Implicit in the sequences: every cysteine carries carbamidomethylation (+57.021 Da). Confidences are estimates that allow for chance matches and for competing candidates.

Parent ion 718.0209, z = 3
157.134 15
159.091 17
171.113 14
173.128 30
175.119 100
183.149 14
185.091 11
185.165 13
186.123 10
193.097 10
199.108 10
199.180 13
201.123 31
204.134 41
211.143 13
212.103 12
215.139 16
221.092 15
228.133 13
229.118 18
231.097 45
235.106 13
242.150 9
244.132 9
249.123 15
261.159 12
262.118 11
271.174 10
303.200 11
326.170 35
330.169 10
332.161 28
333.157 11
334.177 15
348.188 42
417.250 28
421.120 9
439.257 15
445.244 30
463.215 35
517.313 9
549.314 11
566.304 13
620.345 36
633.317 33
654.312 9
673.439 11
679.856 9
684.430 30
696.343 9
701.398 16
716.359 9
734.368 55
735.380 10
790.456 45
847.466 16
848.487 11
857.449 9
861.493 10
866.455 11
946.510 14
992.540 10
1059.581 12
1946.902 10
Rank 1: TEVNGFDPLFNAITGLN[Deamidated]GSGK
Reliability: fairly confident, 90%
PTMs: deamidation on N17 | Molecular formula: C95H146N24O33 | Monoisotopic mass: 2151.0484 Da | Precursor error: -3.5 ppm | Observed mass: 2151.041 Da | Order taken from the database: T1-E2, N4-I13, G15-L16, G18-S19, G20-K21
Peak annotations: 734.368 (y8), 231.097 (b2), 348.188 (y4), 204.134 (y2), 463.215 (y5), 326.170 (int DPL), 633.317 (y7), 333.157 (int FNA), 186.123 (y2-H2O), 330.169 (b3), 716.359 (y8-H2O)

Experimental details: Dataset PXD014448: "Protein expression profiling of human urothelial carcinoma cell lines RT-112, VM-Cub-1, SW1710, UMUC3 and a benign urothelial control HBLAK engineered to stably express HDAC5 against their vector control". Origin (species): Homo sapiens. Sample details: strain: UM-UC-3; material: cultured cells; genotype: empty vector control; health: urothelial carcinoma; medium: DMEM GlutaMAX with 10% fetal calf serum. The proteins had been digested by trypsin. These are HCD spectra acquired on Q Exactive.